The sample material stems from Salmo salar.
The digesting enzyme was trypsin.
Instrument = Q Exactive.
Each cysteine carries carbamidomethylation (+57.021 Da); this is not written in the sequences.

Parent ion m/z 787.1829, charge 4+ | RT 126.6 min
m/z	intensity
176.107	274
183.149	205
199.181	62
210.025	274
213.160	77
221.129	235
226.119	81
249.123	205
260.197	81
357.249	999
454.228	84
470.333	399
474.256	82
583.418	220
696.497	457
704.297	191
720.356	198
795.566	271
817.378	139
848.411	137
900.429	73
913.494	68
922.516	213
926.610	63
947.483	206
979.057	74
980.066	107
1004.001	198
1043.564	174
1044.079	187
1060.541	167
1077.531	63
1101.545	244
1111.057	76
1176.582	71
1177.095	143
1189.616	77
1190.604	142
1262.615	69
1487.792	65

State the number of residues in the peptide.
27 amino acid residues.

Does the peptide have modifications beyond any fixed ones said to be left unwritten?
No.

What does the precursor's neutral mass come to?
The m/z less the proton mass (1.00728), all multiplied by 4, is 3144.702 Da.

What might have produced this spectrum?
FTEDKVQVLELPYRGDDITMVLILPLK
Reliability: 99%

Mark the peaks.
internal VL 213.16, a2 221.13, b2 249.12, y2 260.20, y3 357.25, y4 470.33, y5 583.42, y6 696.50, internal PYRGDD 704.30, b6 720.36, y7 795.57, b7 848.41, y16^2 922.52, y8 926.61, b8 947.48, y17^2 979.06, b19-H2O^2 1101.55, b10 1189.62